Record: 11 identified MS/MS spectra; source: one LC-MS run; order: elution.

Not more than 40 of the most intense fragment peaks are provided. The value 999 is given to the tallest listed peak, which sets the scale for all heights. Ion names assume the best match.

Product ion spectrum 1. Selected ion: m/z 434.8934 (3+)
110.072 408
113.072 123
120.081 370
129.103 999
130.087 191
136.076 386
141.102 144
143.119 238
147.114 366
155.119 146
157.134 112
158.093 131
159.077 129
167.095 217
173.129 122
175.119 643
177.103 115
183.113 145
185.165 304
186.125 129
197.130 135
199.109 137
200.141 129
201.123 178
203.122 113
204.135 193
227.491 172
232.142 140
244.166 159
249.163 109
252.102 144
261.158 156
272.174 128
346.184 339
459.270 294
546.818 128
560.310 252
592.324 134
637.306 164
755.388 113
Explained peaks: 158.093 y1-NH3, 175.119 y1, 186.125 b2, 199.109 b4-NH3^2, 232.142 y2, 346.184 y3, 459.270 y4, 560.310 y5
What it could be:
1. GKDLEAETLNGR 85%
Theoretical neutral mass: 1301.6575 Da
Explained intensity: 24%
Backbone bonds with an ion: 6 of 11

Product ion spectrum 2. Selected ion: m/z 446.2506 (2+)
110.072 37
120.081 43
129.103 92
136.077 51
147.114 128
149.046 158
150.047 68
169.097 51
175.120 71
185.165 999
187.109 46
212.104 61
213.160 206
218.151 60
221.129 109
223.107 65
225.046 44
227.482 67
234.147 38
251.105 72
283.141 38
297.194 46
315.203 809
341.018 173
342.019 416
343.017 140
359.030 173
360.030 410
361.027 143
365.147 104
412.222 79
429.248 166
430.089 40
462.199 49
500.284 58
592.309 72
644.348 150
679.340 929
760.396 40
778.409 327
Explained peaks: 129.103 y1-H2O, 136.077 immonium Y, 147.114 y1, 169.097 int(PA), 185.165 a2, 187.109 int(VS), 212.104 int(NP), 213.160 b2, 218.151 y2, 223.107 int(SY-CO), 251.105 int(SY), 283.141 int(NPA), 297.194 y3-H2O, 315.203 y3, 365.147 int(SYN), 412.222 y4-NH3, 429.248 y4, 462.199 int(SYNP), 592.309 y5, 679.340 y6, 760.396 y7-H2O, 778.409 y7
What it could be:
1. IVSYNPAK 99%
Theoretical neutral mass: 890.4862 Da
Explained intensity: 66%
Backbone bonds with an ion: 7 of 7

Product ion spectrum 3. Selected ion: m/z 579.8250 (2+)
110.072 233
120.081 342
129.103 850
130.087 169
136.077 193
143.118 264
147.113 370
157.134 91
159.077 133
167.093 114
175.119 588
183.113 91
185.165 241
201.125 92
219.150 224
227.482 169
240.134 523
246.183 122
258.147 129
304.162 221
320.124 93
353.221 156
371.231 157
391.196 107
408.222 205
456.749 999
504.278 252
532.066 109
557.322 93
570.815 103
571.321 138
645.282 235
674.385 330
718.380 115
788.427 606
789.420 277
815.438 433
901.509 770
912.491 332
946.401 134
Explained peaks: 175.119 y1, 240.134 b2-H2O, 258.147 b2, 304.162 y2, 353.221 b3-H2O, 371.231 b3, 391.196 y3, 504.278 y4, 571.321 prec-NH3^2, 674.385 y6, 788.427 y7, 901.509 y8
What it could be:
1. EKLNGILSER 98%
Theoretical neutral mass: 1157.6404 Da
Explained intensity: 37%
Backbone bonds with an ion: 7 of 9

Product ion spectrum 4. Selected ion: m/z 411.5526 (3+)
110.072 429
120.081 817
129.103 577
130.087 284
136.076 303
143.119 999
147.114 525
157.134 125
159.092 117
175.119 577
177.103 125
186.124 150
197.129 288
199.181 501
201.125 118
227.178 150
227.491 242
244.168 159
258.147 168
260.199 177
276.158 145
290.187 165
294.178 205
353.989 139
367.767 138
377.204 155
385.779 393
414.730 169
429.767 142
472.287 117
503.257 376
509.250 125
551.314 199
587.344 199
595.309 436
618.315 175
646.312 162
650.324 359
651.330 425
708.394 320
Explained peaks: 110.072 immonium H, 120.081 immonium F, 129.103 y1-H2O, 130.087 y1-NH3, 147.114 y1, 197.129 a2, 258.147 y2-H2O, 276.158 y2, 294.178 y5^2, 377.204 y3, 472.287 y4-H2O, 509.250 b4, 587.344 y5, 618.315 a5, 646.312 b5
What it could be:
1. [Gln->pyro-Glu]-QLFHHPLTEK 85%
Theoretical neutral mass: 1231.6350 Da
Explained intensity: 38%
Backbone bonds with an ion: 5 of 9

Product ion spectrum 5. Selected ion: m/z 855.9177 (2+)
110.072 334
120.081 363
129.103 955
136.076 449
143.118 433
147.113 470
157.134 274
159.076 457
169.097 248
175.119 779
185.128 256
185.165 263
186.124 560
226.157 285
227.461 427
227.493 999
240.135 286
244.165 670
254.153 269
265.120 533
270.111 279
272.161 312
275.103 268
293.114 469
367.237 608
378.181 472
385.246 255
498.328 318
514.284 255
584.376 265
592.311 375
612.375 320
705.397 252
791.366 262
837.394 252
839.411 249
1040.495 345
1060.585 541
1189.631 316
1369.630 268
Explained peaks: 129.103 y1-H2O, 136.076 immonium Y, 147.113 y1, 265.120 a2, 275.103 b2-H2O, 293.114 b2, 378.181 y3, 592.311 y5, 705.397 y6, 1060.585 y10, 1189.631 y11
What it could be:
1. EYASAEGAQVITIC[Carbamidomethyl]AK 90%
Theoretical neutral mass: 1709.8294 Da
Explained intensity: 32%
Backbone bonds with an ion: 7 of 15

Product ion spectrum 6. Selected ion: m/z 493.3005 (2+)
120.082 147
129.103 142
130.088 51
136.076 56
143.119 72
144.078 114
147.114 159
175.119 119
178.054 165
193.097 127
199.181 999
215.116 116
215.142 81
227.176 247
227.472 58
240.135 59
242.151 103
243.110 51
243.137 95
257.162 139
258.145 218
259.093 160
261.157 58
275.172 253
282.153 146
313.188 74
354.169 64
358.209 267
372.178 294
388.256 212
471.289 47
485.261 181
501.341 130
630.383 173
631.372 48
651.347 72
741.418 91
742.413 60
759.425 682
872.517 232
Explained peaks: 129.103 y1-H2O, 130.088 y1-NH3, 147.114 y1, 199.181 a2, 227.176 b2, 242.151 int(IQ), 243.137 int(LE), 257.162 y2-H2O, 258.145 y2-NH3, 259.093 int(EE), 275.172 y2, 354.169 int(LEE-H2O), 372.178 int(LEE), 388.256 y3, 485.261 b4, 501.341 y4, 630.383 y5, 741.418 y6-H2O, 759.425 y6, 872.517 y7
What it could be:
1. LLEEIIQK 99%
Theoretical neutral mass: 984.5855 Da
Explained intensity: 70%
Backbone bonds with an ion: 7 of 7

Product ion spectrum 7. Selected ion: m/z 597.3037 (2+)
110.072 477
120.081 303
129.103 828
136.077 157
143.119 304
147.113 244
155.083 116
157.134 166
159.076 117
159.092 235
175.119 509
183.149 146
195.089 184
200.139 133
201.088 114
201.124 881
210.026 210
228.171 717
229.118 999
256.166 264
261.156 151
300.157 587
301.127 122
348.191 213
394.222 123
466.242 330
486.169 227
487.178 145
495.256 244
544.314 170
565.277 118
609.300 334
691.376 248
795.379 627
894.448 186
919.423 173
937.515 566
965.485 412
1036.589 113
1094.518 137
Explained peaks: 120.081 immonium F, 129.103 y1-H2O, 147.113 y1, 159.092 immonium W, 201.088 int(EA), 201.124 a2, 229.118 b2, 261.156 y2, 300.157 b3, 348.191 y3, 495.256 y4, 609.300 y5, 795.379 y6, 894.448 y7, 965.485 y8, 1094.518 y9
What it could be:
1. VEAVWNFSNK 99%
Theoretical neutral mass: 1192.5877 Da
Explained intensity: 53%
Backbone bonds with an ion: 9 of 9

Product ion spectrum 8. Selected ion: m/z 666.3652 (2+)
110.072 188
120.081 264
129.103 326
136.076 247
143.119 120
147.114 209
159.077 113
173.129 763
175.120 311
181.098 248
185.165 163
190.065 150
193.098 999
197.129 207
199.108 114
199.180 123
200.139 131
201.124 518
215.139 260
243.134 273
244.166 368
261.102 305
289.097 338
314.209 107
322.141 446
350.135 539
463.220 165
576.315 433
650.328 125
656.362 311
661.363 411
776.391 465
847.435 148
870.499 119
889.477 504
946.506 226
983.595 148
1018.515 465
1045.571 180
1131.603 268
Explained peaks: 173.129 a2, 175.120 y1, 201.124 b2, 314.209 b3, 661.363 y6, 776.391 y7, 889.477 y8, 1018.515 y9, 1131.603 y10
What it could be:
1. SIIELDGNTLTR 95%
Theoretical neutral mass: 1330.7092 Da
Explained intensity: 32%
Backbone bonds with an ion: 6 of 11

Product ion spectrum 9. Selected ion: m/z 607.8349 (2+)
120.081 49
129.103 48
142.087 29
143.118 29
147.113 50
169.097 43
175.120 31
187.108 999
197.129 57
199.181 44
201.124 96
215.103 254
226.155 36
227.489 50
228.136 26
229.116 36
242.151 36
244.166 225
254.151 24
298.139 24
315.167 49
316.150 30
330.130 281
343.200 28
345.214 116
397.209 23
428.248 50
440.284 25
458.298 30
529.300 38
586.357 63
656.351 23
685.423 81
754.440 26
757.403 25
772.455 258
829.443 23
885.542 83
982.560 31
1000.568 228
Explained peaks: 129.103 y1-H2O, 147.113 y1, 187.108 a2, 201.124 int(LS), 215.103 b2, 226.155 y2-H2O, 228.136 int(VQ), 229.116 int(DL), 242.151 int(QL), 244.166 y2, 298.139 int(DLS-H2O), 315.167 int(SVQ), 316.150 int(DLS), 330.130 b3, 343.200 int(QLT), 345.214 y3, 428.248 int(LSVQ), 440.284 y4-H2O, 458.298 y4, 586.357 y5, 685.423 y6, 754.440 y7-H2O, 772.455 y7, 885.542 y8, 982.560 y9-H2O, 1000.568 y9
What it could be:
1. DVDLSVQLTPK 99%
Theoretical neutral mass: 1213.6554 Da
Explained intensity: 87%
Backbone bonds with an ion: 9 of 10

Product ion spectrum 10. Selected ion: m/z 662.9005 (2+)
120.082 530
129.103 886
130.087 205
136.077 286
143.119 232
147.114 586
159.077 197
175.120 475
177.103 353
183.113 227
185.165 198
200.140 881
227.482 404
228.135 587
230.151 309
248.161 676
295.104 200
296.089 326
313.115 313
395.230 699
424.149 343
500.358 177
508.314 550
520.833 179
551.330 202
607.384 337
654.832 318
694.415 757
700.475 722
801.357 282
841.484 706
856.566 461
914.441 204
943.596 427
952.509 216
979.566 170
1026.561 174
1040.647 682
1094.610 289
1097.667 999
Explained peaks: 175.120 y1, 200.140 a2, 228.135 b2, 500.358 y4, 520.833 y10^2, 700.475 y6, 856.566 y8, 943.596 y9, 1040.647 y10, 1097.667 y11
What it could be:
1. NLGPSGVTVVIIR 99%
Theoretical neutral mass: 1323.7874 Da
Explained intensity: 33%
Backbone bonds with an ion: 7 of 12

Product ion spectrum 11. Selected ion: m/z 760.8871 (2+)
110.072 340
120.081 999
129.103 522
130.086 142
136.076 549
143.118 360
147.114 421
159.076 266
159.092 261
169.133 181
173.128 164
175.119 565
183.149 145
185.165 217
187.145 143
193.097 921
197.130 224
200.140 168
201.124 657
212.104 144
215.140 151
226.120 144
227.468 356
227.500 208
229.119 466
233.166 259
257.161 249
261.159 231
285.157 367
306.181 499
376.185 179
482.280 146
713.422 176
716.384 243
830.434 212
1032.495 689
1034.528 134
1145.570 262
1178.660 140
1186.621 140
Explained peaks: 120.081 immonium F, 175.119 y1, 201.124 a2, 229.119 b2, 376.185 b3, 716.384 y6, 830.434 y7, 1032.495 y9, 1145.570 y10
What it could be:
1. DLFISDNPETLTR 85%
Theoretical neutral mass: 1519.7518 Da
Explained intensity: 34%
Backbone bonds with an ion: 6 of 12

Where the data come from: Enzyme: trypsin. The instrument in this experiment was Q Exactive HF; ions were fragmented by HCD.